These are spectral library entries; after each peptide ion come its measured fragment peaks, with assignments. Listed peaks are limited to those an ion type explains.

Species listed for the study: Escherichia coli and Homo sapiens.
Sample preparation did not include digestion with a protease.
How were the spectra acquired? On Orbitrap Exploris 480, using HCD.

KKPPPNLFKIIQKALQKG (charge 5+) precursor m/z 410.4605
885.554,71 = y8
772.469,111 = y7
755.447,63 = y7-NH3
750.969,60 = y13 2+
694.445,51 = y12 2+ isotope
693.949,49 = y12 2+
644.409,204 = y6
637.403,154 = y11 2+
565.682,92 = y15 3+
563.871,119 = y10 2+
533.331,202 = y14 3+
516.315,183 = y5
500.978,56 = y13 3+
499.823,125 = y9 2+
462.966,111 = y12 3+
445.276,162 = y4
443.280,248 = y8 2+
425.272,79 = y11 3+
407.657,144 = prec-NH3 5+ 3rd isotope
407.456,326 = prec-NH3 5+ 2nd isotope
407.256,512 = prec-NH3 5+ isotope
407.056,468 = prec-NH3 5+
386.738,66 = y7 2+
379.730,58 = b7-NH3 2+
378.227,112 = y7-NH3 2+
337.223,54 = b3-NH3
332.193,80 = y3
315.166,96 = y3-NH3
314.182,62 = y3-H2O
276.171,69 = internal FK
242.150,96 = internal IQ
240.171,109 = b2-NH3
226.155,91 = b4 2+
212.103,91 = internal PN
204.135,164 = y2
200.140,117 = internal KA
195.113,49 = internal PP
129.102,999 = b2 2+
120.081,252 = immonium F
Match confidence: 99%